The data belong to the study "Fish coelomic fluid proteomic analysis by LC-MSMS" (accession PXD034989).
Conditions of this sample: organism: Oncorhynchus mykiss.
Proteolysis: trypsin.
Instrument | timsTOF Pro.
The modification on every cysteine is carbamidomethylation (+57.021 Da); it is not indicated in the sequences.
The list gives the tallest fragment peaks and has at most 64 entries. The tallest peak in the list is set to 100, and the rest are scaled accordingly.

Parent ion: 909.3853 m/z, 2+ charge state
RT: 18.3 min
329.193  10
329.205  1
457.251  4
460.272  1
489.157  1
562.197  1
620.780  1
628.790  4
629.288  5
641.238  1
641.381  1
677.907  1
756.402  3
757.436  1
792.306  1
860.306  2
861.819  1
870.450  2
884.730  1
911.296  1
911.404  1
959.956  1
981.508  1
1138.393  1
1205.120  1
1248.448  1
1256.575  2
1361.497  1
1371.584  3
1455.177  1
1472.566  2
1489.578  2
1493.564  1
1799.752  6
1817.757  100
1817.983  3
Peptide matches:
#1 TTEDDPCENDALQPGR (confident, 99%)
Precursor error: +1.5 ppm
Share of listed intensity explained: 82%
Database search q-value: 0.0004
Observed mass: 1816.756 Da
Matched peaks: y3 329.193; y4 457.251; b5 562.197; y11^2 628.790; y11^2 13C 629.288; b6-18 641.238; y6 641.381; y7 756.402; y8 870.450; b11 1248.448; y11 1256.575; b12 1361.497; y12 1371.584; b13-17 1472.566; b13 1489.578; precursor 1817.757